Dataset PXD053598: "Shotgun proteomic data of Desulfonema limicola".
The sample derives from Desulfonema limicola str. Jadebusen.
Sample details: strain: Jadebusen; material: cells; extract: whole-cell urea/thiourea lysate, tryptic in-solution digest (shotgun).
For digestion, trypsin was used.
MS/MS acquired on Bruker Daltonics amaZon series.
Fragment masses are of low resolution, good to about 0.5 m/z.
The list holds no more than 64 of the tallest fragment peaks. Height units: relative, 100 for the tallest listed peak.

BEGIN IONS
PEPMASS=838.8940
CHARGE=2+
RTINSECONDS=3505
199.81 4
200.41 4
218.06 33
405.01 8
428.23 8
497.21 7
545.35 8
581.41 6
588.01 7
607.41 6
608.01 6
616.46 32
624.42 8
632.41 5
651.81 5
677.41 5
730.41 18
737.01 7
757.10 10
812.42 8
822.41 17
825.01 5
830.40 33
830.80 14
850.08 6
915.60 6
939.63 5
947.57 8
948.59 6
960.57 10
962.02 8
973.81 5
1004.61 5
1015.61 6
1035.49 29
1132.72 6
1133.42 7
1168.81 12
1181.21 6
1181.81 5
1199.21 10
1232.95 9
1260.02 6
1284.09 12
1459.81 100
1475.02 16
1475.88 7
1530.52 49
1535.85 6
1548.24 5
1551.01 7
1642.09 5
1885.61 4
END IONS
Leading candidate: AMGADVSC(cam)SRPIVDAK (98%)
Chemical formula: C68H117N21O24S2
Backbone bonds with an ion: 6 of 15
Precursor neutral mass: 1675.773 Da
Stretches of unproven order: A1-M2, G3-D5, V6-S7, C8-R10, P11-D14
Peak identities: 218.06 -> y2, 616.46 -> y11++, 1475.02 -> y14, 632.41 -> b7, 1035.49 -> b10, 1459.81 -> b14, 730.41 -> b14++, 1530.52 -> b15, 624.42 -> y6-H2O, 607.41 -> y11-H2O++, 428.23 -> b5-H2O, 757.10 -> b15-H2O++, 830.80 -> precursor-NH3++, 1475.88 -> y14 isotope